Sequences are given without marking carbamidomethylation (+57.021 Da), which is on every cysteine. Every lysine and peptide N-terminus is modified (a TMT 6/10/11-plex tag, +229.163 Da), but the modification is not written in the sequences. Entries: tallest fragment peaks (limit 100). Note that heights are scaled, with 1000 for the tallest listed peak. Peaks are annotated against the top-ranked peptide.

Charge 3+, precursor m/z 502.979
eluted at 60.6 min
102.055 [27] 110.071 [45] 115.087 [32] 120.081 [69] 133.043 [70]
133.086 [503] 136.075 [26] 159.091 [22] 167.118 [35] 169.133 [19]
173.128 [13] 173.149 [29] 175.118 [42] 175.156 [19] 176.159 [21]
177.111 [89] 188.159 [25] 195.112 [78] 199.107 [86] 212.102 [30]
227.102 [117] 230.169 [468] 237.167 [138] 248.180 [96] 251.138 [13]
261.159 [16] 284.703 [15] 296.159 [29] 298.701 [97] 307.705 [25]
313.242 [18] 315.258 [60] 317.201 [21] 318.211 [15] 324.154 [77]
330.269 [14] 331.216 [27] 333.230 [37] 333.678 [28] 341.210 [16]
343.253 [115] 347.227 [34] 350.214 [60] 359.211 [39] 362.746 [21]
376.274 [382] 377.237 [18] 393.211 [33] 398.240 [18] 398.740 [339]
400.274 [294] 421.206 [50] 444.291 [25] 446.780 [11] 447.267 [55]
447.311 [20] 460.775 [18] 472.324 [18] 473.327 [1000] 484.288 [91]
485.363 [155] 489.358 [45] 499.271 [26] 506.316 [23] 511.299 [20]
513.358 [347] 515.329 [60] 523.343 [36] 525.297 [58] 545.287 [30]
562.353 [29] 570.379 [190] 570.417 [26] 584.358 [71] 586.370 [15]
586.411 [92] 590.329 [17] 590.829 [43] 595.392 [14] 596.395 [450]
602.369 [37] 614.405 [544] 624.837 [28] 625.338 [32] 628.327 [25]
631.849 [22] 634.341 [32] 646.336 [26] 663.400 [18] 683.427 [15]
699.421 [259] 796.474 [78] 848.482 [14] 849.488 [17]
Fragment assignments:
- 102.06: imm. E
- 167.12: int PP-CO
- 195.11: int PP
- 199.11: int TP
- 227.10: int PE
- 230.17: whole tag
- 237.17: y2^2
- 296.16: int TPP
- 315.26: a1
- 324.15: int PPE
- 341.21: y4-H2O^2
- 343.25: b1
- 350.21: y4^2
- 376.27: y1
- 393.21: int TPPP
- 398.74: y5^2
- 400.27: b2
- 421.21: int PPPE
- 447.27: y6^2
- 473.33: y2
- 485.36: a3
- 513.36: b3
- 584.36: y3-H2O
- 586.41: a4
- 596.40: b4-H2O
- 602.37: y3
- 614.41: b4
- 699.42: y4
- 796.47: y5
Candidates: {"LGLTPPPEPK": "very strong"}
Modified residues: only the fixed ones; Calculated mass: 1505.9223 Da; Bonds covered: 9 of 9; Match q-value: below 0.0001; Protein: U4/U6 small nuclear ribonucleoprotein Prp3 (Prpf3, Q922U1); Residues: 466-475; Taxon: Mus musculus; Precursor neutral mass: 1505.915 Da; Order taken from the database: none

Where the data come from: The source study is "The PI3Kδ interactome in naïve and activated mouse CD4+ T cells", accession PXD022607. Organism(s): Mus musculus. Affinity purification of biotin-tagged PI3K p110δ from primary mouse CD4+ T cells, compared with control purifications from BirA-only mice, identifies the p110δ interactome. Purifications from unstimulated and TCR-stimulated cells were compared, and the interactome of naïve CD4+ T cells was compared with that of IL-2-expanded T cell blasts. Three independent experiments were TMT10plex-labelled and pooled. Experimental condition: material: CD4+ T cell blasts; extract: streptavidin affinity purification; mixed: p110δ-AviTag vs control pull-down, unstimulated vs TCR-stimulated. The peptides come from proteins digested with trypsin. Tandem mass spectra were obtained on Q Exactive Plus by means of HCD fragmentation.